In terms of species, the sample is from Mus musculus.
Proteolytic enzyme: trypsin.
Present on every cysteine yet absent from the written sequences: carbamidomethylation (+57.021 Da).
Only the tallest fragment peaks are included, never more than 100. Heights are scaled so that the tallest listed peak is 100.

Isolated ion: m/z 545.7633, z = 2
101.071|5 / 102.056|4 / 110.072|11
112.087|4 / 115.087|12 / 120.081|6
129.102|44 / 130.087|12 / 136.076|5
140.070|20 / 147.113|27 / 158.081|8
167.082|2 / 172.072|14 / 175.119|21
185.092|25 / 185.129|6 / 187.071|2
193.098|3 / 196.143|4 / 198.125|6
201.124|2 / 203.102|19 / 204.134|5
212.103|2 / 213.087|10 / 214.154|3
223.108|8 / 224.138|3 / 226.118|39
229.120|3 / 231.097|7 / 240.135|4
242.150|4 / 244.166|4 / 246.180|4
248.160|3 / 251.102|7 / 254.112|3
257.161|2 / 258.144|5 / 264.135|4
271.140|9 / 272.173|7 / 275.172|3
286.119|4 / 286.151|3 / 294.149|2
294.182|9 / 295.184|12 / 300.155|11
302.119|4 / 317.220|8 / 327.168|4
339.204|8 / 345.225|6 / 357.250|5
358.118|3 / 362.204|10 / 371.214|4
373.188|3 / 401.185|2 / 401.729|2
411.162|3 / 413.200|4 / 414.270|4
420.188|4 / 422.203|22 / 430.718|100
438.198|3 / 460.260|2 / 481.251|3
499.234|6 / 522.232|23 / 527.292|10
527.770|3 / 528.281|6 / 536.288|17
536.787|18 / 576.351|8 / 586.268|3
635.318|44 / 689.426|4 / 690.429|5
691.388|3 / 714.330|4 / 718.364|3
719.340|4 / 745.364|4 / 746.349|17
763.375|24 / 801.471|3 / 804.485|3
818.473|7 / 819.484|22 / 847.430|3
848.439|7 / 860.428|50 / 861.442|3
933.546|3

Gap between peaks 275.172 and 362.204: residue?
The separation is 87.032, consistent with serine (S) at residue mass 87.032.

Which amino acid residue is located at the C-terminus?
Lysine, i.e. K.

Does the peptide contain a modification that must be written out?
No modification to report.

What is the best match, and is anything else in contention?
  ETPQLCSQK, probability 0.99

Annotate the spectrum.
y1 = 147.113; y2 = 275.172; y3 = 362.204; y4 = 522.232; y5 = 635.318; y6 = 763.375; y7 = 860.428; y7++ = 430.718; b2 = 231.097; y1-H2O = 129.102; y1-NH3 = 130.087; y2-H2O = 257.161; y2-NH3 = 258.144; y6-H2O = 745.364; y6-NH3 = 746.349; y6-H2O++ = 373.188; y7-NH3++ = 422.203; b2-H2O = 213.087; b4-H2O = 438.198; a1 = 102.056; a2 = 203.102; a3 = 300.155; internal PQ-CO = 198.125; internal QL-CO = 214.154; internal PQ = 226.118; internal QL = 242.150; internal TPQ = 327.168; internal PQL = 339.204; internal PQLC = 499.234; internal PQLCS = 586.268; Imm-Q = 101.071